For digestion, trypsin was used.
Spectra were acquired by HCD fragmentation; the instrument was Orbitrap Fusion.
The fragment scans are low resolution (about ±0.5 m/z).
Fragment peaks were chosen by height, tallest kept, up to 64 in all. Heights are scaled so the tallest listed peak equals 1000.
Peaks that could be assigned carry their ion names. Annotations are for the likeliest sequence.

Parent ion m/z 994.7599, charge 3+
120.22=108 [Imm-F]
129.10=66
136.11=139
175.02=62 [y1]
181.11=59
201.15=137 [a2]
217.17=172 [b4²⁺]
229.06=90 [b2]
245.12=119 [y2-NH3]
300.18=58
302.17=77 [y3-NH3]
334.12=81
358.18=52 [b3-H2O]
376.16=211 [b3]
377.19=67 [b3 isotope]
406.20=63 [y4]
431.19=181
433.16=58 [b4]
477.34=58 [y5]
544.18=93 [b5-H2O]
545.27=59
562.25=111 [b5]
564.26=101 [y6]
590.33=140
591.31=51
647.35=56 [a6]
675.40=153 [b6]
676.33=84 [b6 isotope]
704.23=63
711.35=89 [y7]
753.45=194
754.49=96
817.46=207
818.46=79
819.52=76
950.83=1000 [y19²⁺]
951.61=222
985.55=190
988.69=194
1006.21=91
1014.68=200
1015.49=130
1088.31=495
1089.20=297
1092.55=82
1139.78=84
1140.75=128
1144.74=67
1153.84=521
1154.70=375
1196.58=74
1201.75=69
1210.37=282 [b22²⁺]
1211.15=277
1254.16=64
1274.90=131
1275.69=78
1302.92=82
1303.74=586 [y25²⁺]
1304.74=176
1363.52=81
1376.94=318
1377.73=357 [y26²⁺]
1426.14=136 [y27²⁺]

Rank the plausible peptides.
- MPFGELMFESSSSCGWVHGVCFSASGSR [0.99]

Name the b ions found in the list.
b2, b3, b4, b5, b6 and b22.

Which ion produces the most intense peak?
The identity of the m/z 950.83 peak is y19²⁺: the last 19 residues (SSSSCGWVHGVCFSASGSR), charge 2+.

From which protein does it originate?
Actin-related protein 2/3 complex subunit 1B (Arpc1b, Q9WV32), residues 189 to 216 (shared; other genes: 1).

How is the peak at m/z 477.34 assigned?
m/z 477.34 is assigned as y5, that is, the last 5 residues (ASGSR), charge 1+.